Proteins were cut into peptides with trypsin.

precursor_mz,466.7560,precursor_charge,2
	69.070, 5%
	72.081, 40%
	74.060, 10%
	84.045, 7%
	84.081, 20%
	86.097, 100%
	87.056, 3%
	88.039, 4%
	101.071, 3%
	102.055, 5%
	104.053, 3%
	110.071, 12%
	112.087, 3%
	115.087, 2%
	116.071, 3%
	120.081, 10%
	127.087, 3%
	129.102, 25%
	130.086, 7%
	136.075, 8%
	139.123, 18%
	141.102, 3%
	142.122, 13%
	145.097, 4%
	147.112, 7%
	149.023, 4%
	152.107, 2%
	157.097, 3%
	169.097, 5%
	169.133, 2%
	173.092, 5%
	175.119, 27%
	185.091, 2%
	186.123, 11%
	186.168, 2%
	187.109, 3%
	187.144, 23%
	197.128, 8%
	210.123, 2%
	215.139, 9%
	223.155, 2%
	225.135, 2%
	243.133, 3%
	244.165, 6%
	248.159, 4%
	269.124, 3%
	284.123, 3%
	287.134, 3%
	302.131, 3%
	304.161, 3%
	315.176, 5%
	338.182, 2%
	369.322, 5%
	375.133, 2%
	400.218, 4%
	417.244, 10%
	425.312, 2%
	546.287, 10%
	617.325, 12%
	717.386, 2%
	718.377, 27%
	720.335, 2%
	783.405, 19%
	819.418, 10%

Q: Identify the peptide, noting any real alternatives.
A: {"ITTAELER": "99%"}

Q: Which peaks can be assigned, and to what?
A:
mz,ion
74.060,imm T
84.045,imm E-18
86.097,imm L/I
102.055,imm E
112.087,imm R-17
145.097,int. TA-28
173.092,int. TA
175.119,y1
187.144,a2
197.128,b2-18
215.139,b2
243.133,int. EL
284.123,int. TAE-18
287.134,y2-17
302.131,int. TAE
304.161,y2
400.218,y3-17
417.244,y3
546.287,y4
617.325,y5
718.377,y6
819.418,y7

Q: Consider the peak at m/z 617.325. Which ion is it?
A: mz=617.325; ion=y5; description=the last 5 residues (AELER), charge 1+

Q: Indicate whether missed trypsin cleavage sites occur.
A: No, none.

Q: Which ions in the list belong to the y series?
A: y1, y2, y3, y4, y5, y6 and y7.